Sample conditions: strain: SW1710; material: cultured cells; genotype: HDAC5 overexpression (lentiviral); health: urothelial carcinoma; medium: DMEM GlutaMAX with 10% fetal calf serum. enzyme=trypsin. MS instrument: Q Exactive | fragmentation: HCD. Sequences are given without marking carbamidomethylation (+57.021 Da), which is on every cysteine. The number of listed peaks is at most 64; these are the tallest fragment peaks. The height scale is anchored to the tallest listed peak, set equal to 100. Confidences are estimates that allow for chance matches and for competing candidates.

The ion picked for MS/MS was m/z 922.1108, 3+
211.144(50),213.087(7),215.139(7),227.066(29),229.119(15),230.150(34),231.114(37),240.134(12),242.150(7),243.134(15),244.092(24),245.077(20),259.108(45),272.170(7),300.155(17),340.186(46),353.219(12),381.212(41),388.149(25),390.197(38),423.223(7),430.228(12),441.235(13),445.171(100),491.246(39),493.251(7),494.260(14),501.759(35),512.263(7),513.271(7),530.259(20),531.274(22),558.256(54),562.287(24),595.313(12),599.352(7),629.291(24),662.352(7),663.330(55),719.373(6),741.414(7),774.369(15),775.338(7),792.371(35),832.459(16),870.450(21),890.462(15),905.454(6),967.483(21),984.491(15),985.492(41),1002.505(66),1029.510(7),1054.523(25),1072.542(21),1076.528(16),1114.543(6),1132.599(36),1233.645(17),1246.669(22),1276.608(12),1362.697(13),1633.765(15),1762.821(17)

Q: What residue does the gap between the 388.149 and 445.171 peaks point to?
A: The distance between the peaks is 57.022, which fits the residue mass of glycine (G), 57.021.

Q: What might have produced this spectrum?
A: (-17.03)-QFEGLADKLSFGLEDEPLETATKEN [near certain, 99%]

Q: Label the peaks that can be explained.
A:
- 390.197: y3
- 491.246: y4
- 562.287: y5
- 663.330: y6
- 792.371: y7
- 905.454: y8
- 1002.505: y9
- 501.759: y9 2+
- 259.108: b2
- 388.149: b3
- 445.171: b4
- 558.256: b5
- 629.291: b6
- 985.492: b9
- 493.251: b9 2+
- 1072.542: b10
- 1276.608: b12
- 1633.765: b15
- 1762.821: b16
- 244.092: y2-H2O
- 245.077: y2-NH3
- 774.369: y7-H2O
- 775.338: y7-NH3
- 984.491: y9-H2O
- 967.483: b9-H2O
- 1054.523: b10-H2O
- 231.114: a2
- 530.259: a5
- 211.144: internal PL
- 215.139: internal LE-CO
- 230.150: internal TK
- 242.150: internal GLA
- 243.134: internal LE
- 300.155: internal EGL
- 340.186: internal EPL
- 430.228: internal ATKE
- 441.235: internal PLET

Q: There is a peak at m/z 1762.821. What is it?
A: For m/z 1762.821, the assignment is b16: the first 16 residues (QFEGLADKLSFGLEDE), charge 1+.

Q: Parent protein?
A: Erlin-2 (ERLIN2, O94905), residues 315 to 339.

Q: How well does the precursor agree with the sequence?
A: m/z calculated: 922.1115. Resulting error: -0.8 ppm.

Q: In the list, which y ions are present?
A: y3, y4, y5, y6, y7, y8 and y9.